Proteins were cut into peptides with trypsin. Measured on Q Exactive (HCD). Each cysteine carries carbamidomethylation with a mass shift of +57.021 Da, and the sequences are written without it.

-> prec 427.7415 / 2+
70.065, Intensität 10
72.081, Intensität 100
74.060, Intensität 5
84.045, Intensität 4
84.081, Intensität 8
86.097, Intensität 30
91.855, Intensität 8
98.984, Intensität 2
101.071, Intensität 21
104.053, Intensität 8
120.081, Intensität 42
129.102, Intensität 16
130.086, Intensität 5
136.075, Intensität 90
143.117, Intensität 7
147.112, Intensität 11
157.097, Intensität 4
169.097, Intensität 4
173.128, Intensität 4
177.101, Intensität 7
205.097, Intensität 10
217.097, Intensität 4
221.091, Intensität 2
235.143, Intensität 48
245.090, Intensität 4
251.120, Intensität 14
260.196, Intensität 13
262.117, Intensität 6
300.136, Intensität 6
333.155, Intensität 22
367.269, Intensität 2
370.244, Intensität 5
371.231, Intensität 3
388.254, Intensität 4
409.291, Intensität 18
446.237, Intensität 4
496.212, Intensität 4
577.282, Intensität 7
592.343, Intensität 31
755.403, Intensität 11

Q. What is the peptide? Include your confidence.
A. VYGFQLK
Estimated probability: 99%

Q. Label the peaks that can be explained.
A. 72.081 = V immonium, 84.045 = Q-NH3 immonium, 84.081 = K-NH3 immonium, 86.097 = L/I immonium, 101.071 = Q immonium, 120.081 = F immonium, 129.102 = y1-H2O, 130.086 = y1-NH3, 136.075 = Y immonium, 147.112 = y1, 177.101 = GF-CO internal, 205.097 = GF internal, 221.091 = YG internal, 235.143 = a2, 260.196 = y2, 333.155 = GFQ internal, 370.244 = y3-H2O, 371.231 = y3-NH3, 388.254 = y3, 446.237 = GFQL internal, 592.343 = y5, 755.403 = y6

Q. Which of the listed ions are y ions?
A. y1, y2, y3, y5 and y6.

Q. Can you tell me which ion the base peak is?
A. The identity of the m/z 72.081 peak is V immonium: the immonium ion of valine.

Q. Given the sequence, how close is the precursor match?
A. Referenced to the computed m/z of 427.7422, the error is -1.6 ppm.

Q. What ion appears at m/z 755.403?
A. m/z 755.403 is due to y6, that is, the last 6 residues (YGFQLK), charge 1+.